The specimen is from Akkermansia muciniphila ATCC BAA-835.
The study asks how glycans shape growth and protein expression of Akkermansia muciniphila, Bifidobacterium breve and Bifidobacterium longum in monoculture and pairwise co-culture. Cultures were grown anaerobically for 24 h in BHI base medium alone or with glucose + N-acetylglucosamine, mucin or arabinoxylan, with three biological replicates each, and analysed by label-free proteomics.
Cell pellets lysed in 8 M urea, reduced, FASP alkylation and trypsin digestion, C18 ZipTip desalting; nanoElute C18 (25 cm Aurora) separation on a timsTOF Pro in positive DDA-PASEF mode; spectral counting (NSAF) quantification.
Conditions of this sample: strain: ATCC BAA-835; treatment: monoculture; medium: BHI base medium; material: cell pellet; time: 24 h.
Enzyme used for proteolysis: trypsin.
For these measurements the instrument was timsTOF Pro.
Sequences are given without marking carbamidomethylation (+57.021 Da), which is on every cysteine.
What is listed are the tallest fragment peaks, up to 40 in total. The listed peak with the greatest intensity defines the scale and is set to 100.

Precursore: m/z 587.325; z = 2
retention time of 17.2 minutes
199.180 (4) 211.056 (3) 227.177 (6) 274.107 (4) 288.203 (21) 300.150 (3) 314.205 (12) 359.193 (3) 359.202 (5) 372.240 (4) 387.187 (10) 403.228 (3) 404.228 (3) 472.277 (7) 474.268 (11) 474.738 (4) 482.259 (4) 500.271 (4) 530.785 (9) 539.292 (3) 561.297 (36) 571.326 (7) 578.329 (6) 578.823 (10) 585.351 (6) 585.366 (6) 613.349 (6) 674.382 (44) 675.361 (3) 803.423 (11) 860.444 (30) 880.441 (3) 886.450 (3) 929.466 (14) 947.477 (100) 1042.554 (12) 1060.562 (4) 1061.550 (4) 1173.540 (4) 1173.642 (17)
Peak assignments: 947.48 y9 | 674.38 y6 | 561.30 y5 | 860.44 y8 | 288.20 y2 | 1173.64 p | 929.47 y9-H2O | 1042.55 y10-H2O | 314.21 b3 | 474.27 y4 | 803.42 y7 | 387.19 int(LSGE) | 530.79 y10 2+ | 472.28 a5 | 578.33 p-H2O 2+ | 613.35 b6 | 227.18 b2 | 500.27 b5 | 1060.56 y10 | 199.18 a2 | 482.26 b5-H2O | 403.23 y3 | 886.45 b9
Potential peptides:
1. LLSGELSADLR, very strong, 99%
Molecular formula: C50H88N14O18 | Calculated mass: 1172.6401 Da | Matched intensity: 83% | Cleavages seen: 9 of 10 | From protein: Aspartate--tRNA(Asp/Asn) ligase (aspS, B2UKU7) | Residues whose order the peaks leave open: L10-R11